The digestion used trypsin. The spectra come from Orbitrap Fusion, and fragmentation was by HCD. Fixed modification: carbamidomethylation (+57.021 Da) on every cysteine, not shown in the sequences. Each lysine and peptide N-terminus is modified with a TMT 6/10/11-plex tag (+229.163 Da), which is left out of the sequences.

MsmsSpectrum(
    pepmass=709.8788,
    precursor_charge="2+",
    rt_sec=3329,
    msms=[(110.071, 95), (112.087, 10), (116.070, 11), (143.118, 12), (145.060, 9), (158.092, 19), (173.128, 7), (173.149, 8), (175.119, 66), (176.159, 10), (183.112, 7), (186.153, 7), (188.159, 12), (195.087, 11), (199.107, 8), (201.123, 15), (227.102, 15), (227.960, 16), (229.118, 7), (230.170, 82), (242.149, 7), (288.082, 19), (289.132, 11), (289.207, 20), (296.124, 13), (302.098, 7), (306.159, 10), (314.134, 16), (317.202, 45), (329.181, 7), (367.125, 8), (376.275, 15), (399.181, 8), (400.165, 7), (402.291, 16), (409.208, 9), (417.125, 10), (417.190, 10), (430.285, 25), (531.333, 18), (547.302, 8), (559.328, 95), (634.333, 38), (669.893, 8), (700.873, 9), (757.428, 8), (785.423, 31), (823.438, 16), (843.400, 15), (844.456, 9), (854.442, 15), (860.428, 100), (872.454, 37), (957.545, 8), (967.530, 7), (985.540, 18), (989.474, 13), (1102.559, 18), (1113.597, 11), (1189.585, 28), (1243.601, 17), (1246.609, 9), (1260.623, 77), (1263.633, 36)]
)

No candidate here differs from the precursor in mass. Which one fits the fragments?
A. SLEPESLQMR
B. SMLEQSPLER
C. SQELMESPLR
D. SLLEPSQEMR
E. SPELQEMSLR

(A)

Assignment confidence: confident, 99%
Fragment matches:
y1 175.12
y2 306.16
y4 547.30
y5 634.33
y7 860.43
y8 989.47
y9 1102.56
b1 317.20
b2 430.29
b3 559.33
b5 785.42
b6 872.45
b7 985.54
b8 1113.60
y1-NH3 158.09
y2-NH3 289.13
y3-NH3 417.19
y7-NH3 843.40
b6-H2O 854.44
b7-H2O 967.53
a1 289.21
a2 402.29
a3 531.33
a5 757.43
a6 844.46
a7 957.55
precursor-H2O++ 700.87
int(SL-CO) 173.13
int(SL-H2O) 183.11
int(EP-CO) 199.11
int(SL) 201.12
int(EP) 227.10
int(LQ) 242.15
int(PES-H2O) 296.12
int(PES) 314.13
int(SLQ) 329.18
Imm-R-NH3 112.09
cleaved tag 230.17